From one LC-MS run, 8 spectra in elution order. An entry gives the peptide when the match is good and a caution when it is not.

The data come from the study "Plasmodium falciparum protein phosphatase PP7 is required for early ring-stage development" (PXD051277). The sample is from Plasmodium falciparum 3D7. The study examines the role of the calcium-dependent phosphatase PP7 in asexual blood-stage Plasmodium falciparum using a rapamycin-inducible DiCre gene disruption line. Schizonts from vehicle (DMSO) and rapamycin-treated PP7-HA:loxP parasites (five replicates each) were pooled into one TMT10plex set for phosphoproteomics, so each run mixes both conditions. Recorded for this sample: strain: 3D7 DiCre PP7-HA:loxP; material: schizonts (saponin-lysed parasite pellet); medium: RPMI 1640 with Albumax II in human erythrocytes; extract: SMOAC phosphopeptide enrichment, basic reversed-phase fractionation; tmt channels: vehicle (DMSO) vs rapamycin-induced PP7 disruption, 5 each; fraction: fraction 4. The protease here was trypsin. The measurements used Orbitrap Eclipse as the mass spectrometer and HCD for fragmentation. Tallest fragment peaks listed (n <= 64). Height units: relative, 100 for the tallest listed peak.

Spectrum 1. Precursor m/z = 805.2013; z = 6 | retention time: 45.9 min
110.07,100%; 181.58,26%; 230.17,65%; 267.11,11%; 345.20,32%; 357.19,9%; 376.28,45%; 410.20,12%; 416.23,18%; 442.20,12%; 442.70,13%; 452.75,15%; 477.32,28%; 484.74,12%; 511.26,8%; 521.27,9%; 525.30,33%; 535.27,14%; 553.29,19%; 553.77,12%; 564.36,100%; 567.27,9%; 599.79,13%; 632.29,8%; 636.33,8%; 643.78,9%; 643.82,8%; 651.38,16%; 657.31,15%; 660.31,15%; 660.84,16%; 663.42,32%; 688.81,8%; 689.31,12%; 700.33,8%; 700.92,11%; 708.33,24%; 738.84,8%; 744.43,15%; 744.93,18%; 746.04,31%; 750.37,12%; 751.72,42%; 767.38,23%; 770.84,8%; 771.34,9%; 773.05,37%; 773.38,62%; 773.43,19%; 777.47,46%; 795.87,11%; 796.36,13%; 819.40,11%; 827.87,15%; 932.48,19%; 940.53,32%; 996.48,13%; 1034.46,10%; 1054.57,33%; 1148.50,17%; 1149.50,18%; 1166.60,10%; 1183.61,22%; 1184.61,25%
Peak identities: -
Putative peptide: unassigned
Precursor neutral mass: 4825.164 Da

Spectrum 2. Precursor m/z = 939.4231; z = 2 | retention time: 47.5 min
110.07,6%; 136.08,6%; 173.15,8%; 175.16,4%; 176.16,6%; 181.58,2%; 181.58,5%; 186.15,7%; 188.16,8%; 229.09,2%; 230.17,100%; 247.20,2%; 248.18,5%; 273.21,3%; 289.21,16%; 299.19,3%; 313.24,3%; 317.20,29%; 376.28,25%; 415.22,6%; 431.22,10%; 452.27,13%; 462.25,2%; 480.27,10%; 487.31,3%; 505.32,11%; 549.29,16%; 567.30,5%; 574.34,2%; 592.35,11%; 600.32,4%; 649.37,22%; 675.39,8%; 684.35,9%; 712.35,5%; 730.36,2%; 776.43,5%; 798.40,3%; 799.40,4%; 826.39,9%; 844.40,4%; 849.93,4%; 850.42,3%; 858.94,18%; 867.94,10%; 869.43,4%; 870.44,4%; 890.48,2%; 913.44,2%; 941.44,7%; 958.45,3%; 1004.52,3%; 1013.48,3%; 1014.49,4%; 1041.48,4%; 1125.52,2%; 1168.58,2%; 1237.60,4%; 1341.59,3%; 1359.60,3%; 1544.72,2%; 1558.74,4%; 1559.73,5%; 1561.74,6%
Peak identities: 376.28 y(1), 505.32 y(2), 592.35 y(3), 317.20 b(1), 480.27 b(2), 567.30 b(3), 730.36 b(4), 844.40 b(5), 958.45 b(6), 487.31 y(2)-H2O, 574.34 y(3)-H2O, 675.39 y(4)-CH4SO, 462.25 b(2)-H2O, 549.29 b(3)-H2O, 712.35 b(4)-H2O, 826.39 b(5)-H2O, 1041.48 b(7)-H3PO4, 289.21 a(1), 452.27 a(2), 136.08 immonium Y, 230.17 whole tag
Putative peptide: [TMT6plex]-SYSYNNT[Phospho]M[Oxidation]SEK[TMT6plex]
Match probability: 95%
PTMs: a TMT 6/10/11-plex tag on the N-terminus, phosphorylation on T7, oxidation on M8 and a TMT 6/10/11-plex tag on K11
Chemical formula: C71[13C]8H123N16[15N]2O30PS
Protein match: Putative histone-lysine N-methyltransferase 1 (SET1, C6KTD2)
Precursor neutral mass: 1876.832 Da

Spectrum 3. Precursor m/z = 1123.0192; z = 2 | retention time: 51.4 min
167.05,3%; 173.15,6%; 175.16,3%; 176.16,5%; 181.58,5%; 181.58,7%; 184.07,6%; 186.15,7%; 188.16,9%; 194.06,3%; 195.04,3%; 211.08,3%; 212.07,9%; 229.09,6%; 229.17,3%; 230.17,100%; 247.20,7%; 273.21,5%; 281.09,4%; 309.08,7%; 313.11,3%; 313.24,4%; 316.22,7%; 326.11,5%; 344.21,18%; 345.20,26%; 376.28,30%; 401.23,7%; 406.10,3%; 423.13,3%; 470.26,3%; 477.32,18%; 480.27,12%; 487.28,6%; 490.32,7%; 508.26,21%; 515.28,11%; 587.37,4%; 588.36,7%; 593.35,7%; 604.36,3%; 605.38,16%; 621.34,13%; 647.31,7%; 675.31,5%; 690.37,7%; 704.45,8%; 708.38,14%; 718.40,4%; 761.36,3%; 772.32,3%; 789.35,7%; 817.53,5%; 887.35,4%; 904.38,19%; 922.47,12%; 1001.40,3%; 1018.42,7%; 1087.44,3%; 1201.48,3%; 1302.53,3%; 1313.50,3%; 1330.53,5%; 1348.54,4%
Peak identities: 376.28 y(1), 477.32 y(2), 605.38 y(3), 704.45 y(4), 817.53 y(5), 344.21 b(1), 401.23 b(2), 515.28 b(3), 675.31 b(4), 789.35 b(5), 904.38 b(6), 1018.42 b(7), 587.37 y(3)-H2O, 588.36 y(3)-NH3, 772.32 b(5)-NH3, 887.35 b(6)-NH3, 1001.40 b(7)-NH3, 1087.44 b(8)-H3PO4, 1201.48 b(9)-H3PO4, 1330.53 b(10)-H3PO4, 316.22 a(1), 487.28 a(3), 647.31 a(4), 761.36 a(5), 230.17 whole tag
Putative peptide: [TMT6plex]-NGNC[Carbamidomethyl]NDNS[Phospho]NELVQTK[TMT6plex]
Match probability: 99%
PTMs: a TMT 6/10/11-plex tag on the N-terminus, carbamidomethylation on C4, phosphorylation on S8 and a TMT 6/10/11-plex tag on K15
Chemical formula: C81[13C]8H148N25[15N]2O36PS
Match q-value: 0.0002
Protein match: Phosphatidylinositol 4-kinase, putative (PF3D7_0419900, B9ZSJ6)
Precursor neutral mass: 2244.024 Da

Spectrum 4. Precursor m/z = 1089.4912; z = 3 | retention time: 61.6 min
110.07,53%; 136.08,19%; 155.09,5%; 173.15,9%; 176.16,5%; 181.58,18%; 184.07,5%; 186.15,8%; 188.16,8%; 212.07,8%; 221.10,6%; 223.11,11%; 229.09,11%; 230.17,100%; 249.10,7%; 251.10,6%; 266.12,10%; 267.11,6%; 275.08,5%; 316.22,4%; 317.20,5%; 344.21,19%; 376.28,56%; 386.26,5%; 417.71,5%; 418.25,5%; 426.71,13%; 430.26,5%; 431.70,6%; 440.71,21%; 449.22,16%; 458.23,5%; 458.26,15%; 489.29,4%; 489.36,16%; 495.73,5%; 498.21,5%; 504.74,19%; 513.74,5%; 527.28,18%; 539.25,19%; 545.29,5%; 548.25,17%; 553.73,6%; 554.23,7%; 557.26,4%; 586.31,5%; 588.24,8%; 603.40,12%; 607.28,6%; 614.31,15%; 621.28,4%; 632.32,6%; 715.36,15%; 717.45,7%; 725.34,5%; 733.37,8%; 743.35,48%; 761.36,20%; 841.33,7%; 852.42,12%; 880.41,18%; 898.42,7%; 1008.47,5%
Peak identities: 376.28 y(1), 489.36 y(2), 603.40 y(3), 717.45 y(4), 344.21 b(1), 458.26 b(2), 545.29 b(3), 841.33 b(5), 553.73 b(7)^2, 527.28 b(3)-H2O, 614.31 b(4)-H3PO4, 743.35 b(5)-H3PO4, 880.41 b(6)-H3PO4, 440.71 b(6)-H3PO4^2, 1008.47 b(7)-H3PO4, 504.74 b(7)-H3PO4^2, 548.25 b(8)-H3PO4^2, 588.24 b(8)-H2O^2, 316.22 a(1), 430.26 a(2), 223.11 int(SY-CO), 229.09 int(NN), 249.10 int(EH-H2O), 251.10 int(SY), 266.12 int(HQ), 267.11 int(EH), 275.08 int(NC[Carbamidomethyl]), 110.07 immonium H, 136.08 immonium Y, 230.17 whole tag, 554.23 b(7)^2 M+1
Putative peptide: [TMT6plex]-NNSS[Phospho]EHQSYVNNISYDNC[Carbamidomethyl]NNNIK[TMT6plex]
Match probability: 75%
Also possible: [TMT6plex]-NNS[Phospho]SEHQSYVNNISYDNC[Carbamidomethyl]NNNIK[TMT6plex] (confidence 15%); [TMT6plex]-NNSSEHQS[Phospho]YVNNISYDNC[Carbamidomethyl]NNNIK[TMT6plex] (confidence 10%)
Same sequence; the site is what is uncertain.
Protein match: Uncharacterized protein (PF3D7_0504800, C0H4C4)
Precursor neutral mass: 3265.452 Da

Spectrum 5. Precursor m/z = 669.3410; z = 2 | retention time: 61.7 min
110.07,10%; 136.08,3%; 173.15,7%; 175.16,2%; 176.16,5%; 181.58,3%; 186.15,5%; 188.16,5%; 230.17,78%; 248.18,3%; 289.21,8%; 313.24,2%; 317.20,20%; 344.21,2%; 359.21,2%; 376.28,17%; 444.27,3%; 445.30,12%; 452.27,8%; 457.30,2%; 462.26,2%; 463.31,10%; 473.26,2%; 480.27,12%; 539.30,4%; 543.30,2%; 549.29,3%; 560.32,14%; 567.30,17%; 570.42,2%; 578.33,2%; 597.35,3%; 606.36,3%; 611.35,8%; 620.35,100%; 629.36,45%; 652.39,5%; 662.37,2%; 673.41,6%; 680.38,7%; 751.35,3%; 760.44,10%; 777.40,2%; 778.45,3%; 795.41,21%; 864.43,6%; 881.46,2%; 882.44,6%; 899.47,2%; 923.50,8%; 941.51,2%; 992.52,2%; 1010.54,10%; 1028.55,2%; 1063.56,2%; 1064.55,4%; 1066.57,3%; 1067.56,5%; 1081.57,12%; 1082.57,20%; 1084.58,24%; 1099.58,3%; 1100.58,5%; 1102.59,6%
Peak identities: 376.28 y(1), 317.20 b(1), 480.27 b(2), 567.30 b(3), 680.38 b(4), 795.41 b(5), 445.30 y(2)-H3PO4, 560.32 y(3)-H3PO4, 673.41 y(4)-H3PO4, 760.44 y(5)-H3PO4, 923.50 y(6)-H3PO4, 462.26 b(2)-H2O, 549.29 b(3)-H2O, 662.37 b(4)-H2O, 777.40 b(5)-H2O, 864.43 b(6)-H3PO4, 289.21 a(1), 452.27 a(2), 539.30 a(3), 652.39 a(4), 620.35 prec-H3PO4^2, 136.08 immonium Y, 230.17 whole tag
Putative peptide: [TMT6plex]-SYSLDS[Phospho]K[TMT6plex]
Match probability: 99%
PTMs: a TMT 6/10/11-plex tag on the N-terminus, phosphorylation on S6 and a TMT 6/10/11-plex tag on K7
Chemical formula: C50[13C]8H95N10[15N]2O21P
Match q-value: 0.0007
Protein match: Basal complex transmembrane protein 1 (PF3D7_0611600, C6KSW1)
Precursor neutral mass: 1336.667 Da

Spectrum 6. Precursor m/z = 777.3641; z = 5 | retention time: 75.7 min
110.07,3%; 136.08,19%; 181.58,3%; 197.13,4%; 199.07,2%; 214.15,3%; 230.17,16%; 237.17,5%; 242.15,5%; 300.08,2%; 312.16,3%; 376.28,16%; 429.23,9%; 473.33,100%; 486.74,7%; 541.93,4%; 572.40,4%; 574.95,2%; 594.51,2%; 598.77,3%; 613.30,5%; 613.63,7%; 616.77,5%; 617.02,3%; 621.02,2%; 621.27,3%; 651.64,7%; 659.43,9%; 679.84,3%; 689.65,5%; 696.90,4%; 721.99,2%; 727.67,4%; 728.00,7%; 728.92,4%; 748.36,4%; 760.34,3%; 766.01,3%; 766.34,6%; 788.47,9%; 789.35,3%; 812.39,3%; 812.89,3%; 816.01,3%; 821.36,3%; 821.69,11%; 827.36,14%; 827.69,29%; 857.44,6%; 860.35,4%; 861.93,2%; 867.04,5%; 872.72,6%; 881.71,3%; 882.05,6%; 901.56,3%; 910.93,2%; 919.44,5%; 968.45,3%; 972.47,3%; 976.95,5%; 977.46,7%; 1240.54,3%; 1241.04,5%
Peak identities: 376.28 y(1), 473.33 y(2), 237.17 y(2)^2, 572.40 y(3), 659.43 y(4), 788.47 y(5), 901.56 y(6), 857.44 b(5), 429.23 b(5)^2, 972.47 b(6), 486.74 b(6)^2, 679.84 b(9)^2, 748.36 b(10)^2, 812.39 b(11)^2, 541.93 b(11)^3, 861.93 b(12)^2, 574.95 b(12)^3, 919.44 b(13)^2, 613.30 b(13)^3, 976.95 b(14)^2, 651.64 b(14)^3, 689.65 b(15)^3, 727.67 b(16)^3, 766.01 b(17)^3, 242.15 b(2)-NH3^2, 910.93 b(13)-NH3^2, 968.45 b(14)-NH3^2, 1240.54 b(19)-H3PO4^2, 197.13 int(VP), 110.07 immonium H, 136.08 immonium Y, 230.17 whole tag, 613.63 b(13)^3 M+1, 728.00 b(16)^3 M+1, 766.34 b(17)^3 M+1, 812.89 b(11)^2 M+1, 977.46 b(14)^2 M+1, 1241.04 b(19)-H3PO4^2 M+1
Putative peptide: [TMT6plex]-NRNQDDRTEHQVDDNNDS[Phospho]DYLQIESVPK[TMT6plex]
Match probability: 85%
Also possible: [TMT6plex]-NRNQDDRTEHQVDDNNDSDY[Phospho]LQIESVPK[TMT6plex] (confidence 10%)
Same sequence; the site is what is uncertain.
PTMs: a TMT 6/10/11-plex tag on the N-terminus, phosphorylation on S18 and a TMT 6/10/11-plex tag on K28
Chemical formula: C151[13C]8H251N46[15N]2O63P
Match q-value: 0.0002
Protein match: Potassium channel K1 (K1, Q8I5E6)
Precursor neutral mass: 3881.784 Da

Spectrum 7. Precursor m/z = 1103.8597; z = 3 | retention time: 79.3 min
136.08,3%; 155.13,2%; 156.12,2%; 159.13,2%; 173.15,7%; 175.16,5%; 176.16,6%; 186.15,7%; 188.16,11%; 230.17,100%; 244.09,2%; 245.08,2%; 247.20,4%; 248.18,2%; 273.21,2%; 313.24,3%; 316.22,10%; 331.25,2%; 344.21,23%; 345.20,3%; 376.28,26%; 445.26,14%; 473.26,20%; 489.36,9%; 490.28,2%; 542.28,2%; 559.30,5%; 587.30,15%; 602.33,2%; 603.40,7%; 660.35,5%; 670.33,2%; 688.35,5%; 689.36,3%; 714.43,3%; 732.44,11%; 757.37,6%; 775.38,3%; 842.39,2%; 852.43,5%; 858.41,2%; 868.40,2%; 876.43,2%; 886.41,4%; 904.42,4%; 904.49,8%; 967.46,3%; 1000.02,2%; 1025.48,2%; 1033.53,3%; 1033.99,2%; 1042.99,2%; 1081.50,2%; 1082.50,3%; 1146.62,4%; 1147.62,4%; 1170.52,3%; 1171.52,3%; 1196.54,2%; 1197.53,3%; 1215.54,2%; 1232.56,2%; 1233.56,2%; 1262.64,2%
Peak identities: 376.28 y(1), 489.36 y(2), 603.40 y(3), 732.44 y(4), 904.49 y(6), 1033.53 y(7), 1146.62 y(8), 344.21 b(1), 473.26 b(2), 587.30 b(3), 688.35 b(4), 775.38 b(5), 904.42 b(6), 1232.56 b(9), 714.43 y(4)-H2O, 670.33 b(4)-H2O, 757.37 b(5)-H2O, 886.41 b(6)-H2O, 316.22 a(1), 445.26 a(2), 559.30 a(3), 660.35 a(4), 876.43 a(6), 244.09 int(EN), 245.08 int(ED), 602.33 int(K[TMT6plex]ED), 689.36 int(SK[TMT6plex]ED), 136.08 immonium Y, 230.17 whole tag, 1147.62 y(8) M+1, 1233.56 b(9) M+1
Putative peptide: [TMT6plex]-NENTSEVNDY[Phospho]SK[TMT6plex]EDIEGDENLK[TMT6plex]
Match probability: 55%
Also possible: [TMT6plex]-NENTSEVNDYS[Phospho]K[TMT6plex]EDIEGDENLK[TMT6plex] (confidence 45%)
Same sequence; the site is what is uncertain.
Protein match: CUGBP Elav-like family member 1 (PF3D7_1359400, Q8IDB7)
Precursor neutral mass: 3308.557 Da

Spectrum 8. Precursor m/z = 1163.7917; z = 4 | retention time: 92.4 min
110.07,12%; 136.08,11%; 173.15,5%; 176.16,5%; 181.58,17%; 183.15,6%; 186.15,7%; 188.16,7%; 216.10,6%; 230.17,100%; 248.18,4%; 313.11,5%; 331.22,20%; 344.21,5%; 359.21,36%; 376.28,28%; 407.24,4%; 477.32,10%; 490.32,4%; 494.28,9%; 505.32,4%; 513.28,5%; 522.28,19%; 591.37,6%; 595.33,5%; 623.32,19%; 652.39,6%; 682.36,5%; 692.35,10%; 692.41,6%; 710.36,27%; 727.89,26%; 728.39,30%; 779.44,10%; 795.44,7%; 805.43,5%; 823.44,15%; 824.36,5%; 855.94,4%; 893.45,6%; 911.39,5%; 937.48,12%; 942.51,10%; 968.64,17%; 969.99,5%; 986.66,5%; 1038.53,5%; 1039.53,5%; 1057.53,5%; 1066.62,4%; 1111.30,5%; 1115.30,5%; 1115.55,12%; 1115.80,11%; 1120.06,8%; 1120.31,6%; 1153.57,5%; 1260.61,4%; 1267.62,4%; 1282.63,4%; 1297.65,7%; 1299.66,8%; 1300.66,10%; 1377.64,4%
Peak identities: 376.28 y(1), 477.32 y(2), 591.37 y(3), 692.41 y(4), 779.44 y(5), 942.51 y(6), 1057.53 y(7), 727.89 y(11)^2, 359.21 b(1), 522.28 b(2), 623.32 b(3), 710.36 b(4), 823.44 b(5), 937.48 b(6), 1038.53 b(7), 1039.53 y(7)-H2O, 969.99 y(16)-NH3^2, 1120.06 y(19)-H3PO4^2, 692.35 b(4)-H2O, 805.43 b(5)-H2O, 331.22 a(1), 494.28 a(2), 595.33 a(3), 682.36 a(4), 795.44 a(5), 216.10 int(NT), 136.08 immonium Y, 230.17 whole tag, 728.39 y(11)^2 M+1
Putative peptide: [TMT6plex]-EYTSINTNNS[Phospho]SSVPLGRGES[Phospho]VDEVASDGIARDYSTNTK[TMT6plex]
Match probability: 15%
Also possible: [TMT6plex]-EYTSINTNNSS[Phospho]SVPLGRGES[Phospho]VDEVASDGIARDYSTNTK[TMT6plex] (confidence 10%); [TMT6plex]-EYTSINTNNSSS[Phospho]VPLGRGES[Phospho]VDEVASDGIARDYSTNTK[TMT6plex] (confidence 10%); [TMT6plex]-EYTSINTNNS[Phospho]SSVPLGRGESVDEVAS[Phospho]DGIARDYSTNTK[TMT6plex] (confidence 10%); something unlisted (confidence 55%)
Same sequence; the site is what is uncertain.
Precursor neutral mass: 4651.138 Da